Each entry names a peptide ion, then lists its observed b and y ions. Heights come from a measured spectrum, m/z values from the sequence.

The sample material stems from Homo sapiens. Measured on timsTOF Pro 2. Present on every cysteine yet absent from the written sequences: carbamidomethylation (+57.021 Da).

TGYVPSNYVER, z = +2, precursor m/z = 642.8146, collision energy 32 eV
[304.162, 7] y2
[322.140, 18] b3
[403.230, 3] y3
[421.208, 9] b4
[518.261, 6] b5
[566.293, 6] y4
[680.336, 6] y5
[719.336, 5] b7
[767.368, 9] y6
[864.421, 100] y7
[963.489, 12] y8
[1126.553, 1] y9
[1183.574, 1] y10

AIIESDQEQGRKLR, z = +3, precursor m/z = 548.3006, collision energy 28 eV
[288.203, 4] y2
[298.213, 3] b3
[379.243, 4] y6^2
[416.298, 1] y3
[427.255, 4] b4
[443.764, 5] y7^2
[507.794, 7] y8^2
[514.287, 2] b5
[565.307, 3] y9^2
[572.399, 3] y4
[608.823, 30] y10^2
[629.314, 3] b6
[673.345, 58] y11^2
[678.349, 5] b12^2
[729.887, 100] y12^2
[757.479, 1] y6
[786.429, 1] y13^2
[886.415, 3] b8

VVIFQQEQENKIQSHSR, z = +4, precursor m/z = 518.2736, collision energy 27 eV
[312.228, 21] b3
[399.210, 12] y3
[428.243, 31] y7^2
[459.297, 19] b4
[485.265, 25] y8^2
[486.242, 66] y4
[549.786, 43] y9^2
[587.355, 10] b5
[613.815, 50] y10^2
[614.300, 39] y5
[678.337, 60] y11^2
[715.414, 13] b6
[727.385, 19] y6
[742.366, 68] y12^2
[806.395, 29] y13^2
[855.480, 20] y7
[879.930, 100] y14^2
[936.472, 23] y15^2
[969.522, 17] y8
[1098.565, 4] y9
[1355.666, 8] y11

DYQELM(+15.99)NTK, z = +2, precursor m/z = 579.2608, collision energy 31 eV
[279.098, 25] b2
[362.203, 84] y3
[407.156, 22] b3
[509.239, 49] y4
[536.199, 35] b4
[622.323, 65] y5
[649.283, 15] b5
[751.365, 100] y6
[796.318, 16] b6
[879.424, 91] y7
[1011.409, 5] b8

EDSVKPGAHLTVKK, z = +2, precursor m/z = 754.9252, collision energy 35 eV
[275.208, 69] y2
[332.109, 65] b3
[431.177, 51] b4
[475.324, 15] y4
[559.272, 29] b5
[588.408, 24] y5
[713.346, 24] b7
[725.467, 12] y6
[796.504, 12] y7
[921.442, 56] b9
[950.578, 100] y9
[1034.526, 40] b10
[1078.673, 30] y10
[1135.574, 51] b11
[1234.643, 27] b12

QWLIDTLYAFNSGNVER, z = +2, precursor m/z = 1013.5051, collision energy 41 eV
[315.145, 33] b2
[403.230, 54] y3
[428.229, 46] b3
[517.273, 38] y4
[541.313, 74] b4
[574.294, 53] y5
[656.340, 39] b5
[661.326, 100] y6
[757.388, 12] b6
[775.369, 72] y7
[870.472, 40] b7
[922.438, 51] y8
[993.475, 63] y9
[1033.535, 56] b8
[1104.572, 22] b9
[1156.538, 36] y10
[1269.622, 21] y11
[1370.670, 45] y12
[1485.697, 25] y13

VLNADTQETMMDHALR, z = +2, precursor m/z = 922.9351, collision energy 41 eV
[327.203, 100] b3
[513.267, 14] b5
[614.314, 49] b6
[871.416, 45] b8
[972.463, 55] b9
[1103.504, 76] b10
[1518.667, 59] y13

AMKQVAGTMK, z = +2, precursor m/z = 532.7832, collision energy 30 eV
[278.153, 41] y2
[379.201, 56] y3
[436.222, 45] y4
[459.238, 52] b4
[507.260, 43] y5
[558.307, 45] b5
[606.328, 97] y6
[629.344, 24] b6
[734.387, 100] y7
[787.413, 32] b8
[862.482, 93] y8
[918.454, 37] b9

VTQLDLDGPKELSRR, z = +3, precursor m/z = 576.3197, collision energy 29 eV
[329.182, 13] b3
[418.252, 5] y3
[442.266, 4] b4
[443.267, 7] y7^2
[471.778, 32] y8^2
[529.291, 19] y9^2
[531.336, 4] y4
[557.293, 15] b5
[585.833, 57] y10^2
[643.347, 41] y11^2
[655.354, 12] b12^2
[660.379, 8] y5
[670.377, 10] b6
[699.889, 100] y12^2
[763.918, 26] y13^2
[785.404, 4] b7
[814.442, 34] y14^2
[842.425, 4] b8
[885.526, 2] y7
[942.548, 8] y8
[1057.575, 8] y9

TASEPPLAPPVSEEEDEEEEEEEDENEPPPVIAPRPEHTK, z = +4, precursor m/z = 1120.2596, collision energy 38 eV
[260.124, 40] b3
[389.167, 82] b4
[486.219, 88] b5
[524.799, 94] y9^2
[671.385, 100] y12^2
[696.356, 16] b7
[719.912, 56] y13^2
[767.393, 59] b8
[767.416, 69] y6
[864.469, 16] y7
[1028.011, 46] y18^2
[1157.053, 76] y20^2

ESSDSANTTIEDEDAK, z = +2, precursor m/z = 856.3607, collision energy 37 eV
[218.150, 55] y2
[333.177, 56] y3
[419.141, 23] b4
[462.219, 100] y4
[506.173, 53] b5
[577.210, 35] b6
[577.246, 31] y5
[691.253, 21] b7
[706.289, 45] y6
[792.301, 21] b8
[819.373, 88] y7
[893.348, 30] b9
[920.421, 83] y8
[1006.432, 8] b10
[1021.468, 55] y9
[1135.475, 42] b11
[1135.511, 29] y10
[1206.548, 42] y11
[1250.502, 53] b12
[1293.580, 23] y12
[1408.607, 23] y13
[1495.639, 20] y14